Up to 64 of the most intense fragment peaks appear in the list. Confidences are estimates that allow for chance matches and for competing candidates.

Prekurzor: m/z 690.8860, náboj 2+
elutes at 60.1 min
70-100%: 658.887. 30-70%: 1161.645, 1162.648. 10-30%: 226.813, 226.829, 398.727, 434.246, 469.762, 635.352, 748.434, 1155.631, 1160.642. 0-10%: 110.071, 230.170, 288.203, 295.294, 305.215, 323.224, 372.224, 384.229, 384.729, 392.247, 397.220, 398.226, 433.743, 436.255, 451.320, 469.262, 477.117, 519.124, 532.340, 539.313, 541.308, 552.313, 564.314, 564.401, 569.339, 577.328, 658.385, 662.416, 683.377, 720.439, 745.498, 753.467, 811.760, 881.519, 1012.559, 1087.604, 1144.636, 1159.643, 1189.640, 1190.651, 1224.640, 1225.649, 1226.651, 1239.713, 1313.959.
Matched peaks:
y2 +LR: 288.20
b1 +(tmtpro)-M: 436.26
b2 +Q: 564.31
b3 +A: 635.35
b4 +I: 748.43
y3-NH3: 372.22
y5-CH4SO: 569.34
y7-CH4SO: 753.47
y8-CH4SO: 881.52
b8-NH3: 1189.64
a4: 720.44
prec-CH4SO++: 658.89
tag ion: 305.22
b8-NH3 isotope: 1190.65
Top candidate: (tmtpro)-MQAIPM(ox)TLR (confidence 90%)
Modified residues: a TMTpro tag on the N-terminus and oxidation on M6 | Monoisotopic mass: 1379.7590 Da | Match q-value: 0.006 | Observed mass: 1379.757 Da | Order taken from the database: P5-T7, L8-R9

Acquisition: The digestion used trypsin. Run on Orbitrap Fusion Lumos.